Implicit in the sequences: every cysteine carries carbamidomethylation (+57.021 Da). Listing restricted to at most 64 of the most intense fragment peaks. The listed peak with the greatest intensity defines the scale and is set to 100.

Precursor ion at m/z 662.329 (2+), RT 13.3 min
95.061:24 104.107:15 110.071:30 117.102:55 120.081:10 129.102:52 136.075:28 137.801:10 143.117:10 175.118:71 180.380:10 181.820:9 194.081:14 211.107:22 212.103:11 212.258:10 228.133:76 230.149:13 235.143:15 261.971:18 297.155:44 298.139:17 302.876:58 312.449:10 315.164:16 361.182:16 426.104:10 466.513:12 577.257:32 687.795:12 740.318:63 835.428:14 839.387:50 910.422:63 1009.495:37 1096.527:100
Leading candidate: VQSVAVYSEADR
Probability: 99%
Modified residues: none
Monoisotopic mass: 1322.6466 Da
Bond coverage: 8 of 11
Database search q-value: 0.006
Protein: Methylcrotonoyl-CoA carboxylase subunit alpha, mitochondrial (Mccc1, Q99MR8)
Location: 69-80
Order not shown by the fragments: V1-Q2, S8-E9, A10-D11
Peak annotations:
136.075,imm. Y
175.118,y1
211.107,b2-NH3
228.133,b2
297.155,b3-H2O
298.139,b3-NH3
315.164,b3
361.182,y3
577.257,y5
740.318,y6
839.387,y7
910.422,y8
1009.495,y9
1096.527,y10

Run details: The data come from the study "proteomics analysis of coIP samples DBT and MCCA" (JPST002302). Taxon: Mus musculus. Recorded for this sample: treatment: anti-MCCA antibody pull-down. The digesting enzyme was trypsin. Instrument: Q Exactive; fragmentation: HCD.